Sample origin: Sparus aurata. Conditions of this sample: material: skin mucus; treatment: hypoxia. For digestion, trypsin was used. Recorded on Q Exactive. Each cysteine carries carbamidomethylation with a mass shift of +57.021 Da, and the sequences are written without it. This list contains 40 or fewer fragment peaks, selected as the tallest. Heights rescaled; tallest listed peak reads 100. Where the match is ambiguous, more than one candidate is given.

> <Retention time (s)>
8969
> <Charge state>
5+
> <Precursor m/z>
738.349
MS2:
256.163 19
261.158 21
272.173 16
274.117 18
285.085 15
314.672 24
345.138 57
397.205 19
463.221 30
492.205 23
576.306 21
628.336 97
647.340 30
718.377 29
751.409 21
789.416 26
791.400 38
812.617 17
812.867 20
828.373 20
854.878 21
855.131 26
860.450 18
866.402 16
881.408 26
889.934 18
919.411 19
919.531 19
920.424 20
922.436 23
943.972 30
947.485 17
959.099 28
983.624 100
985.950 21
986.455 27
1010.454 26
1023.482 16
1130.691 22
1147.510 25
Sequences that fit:
1. AALWDSGLDYLHGTGHGVGCFLNVHEGPCGISYK - weak, 60%
2. something unlisted - weak, 40%
Precursor neutral mass: 3686.709 Da
Peak identities:
397.205 → y3
881.408 → y8
1010.454 → y9
1147.510 → y10
919.411 → y16 2+
828.373 → y23 3+
920.424 → y25 3+
256.163 → b3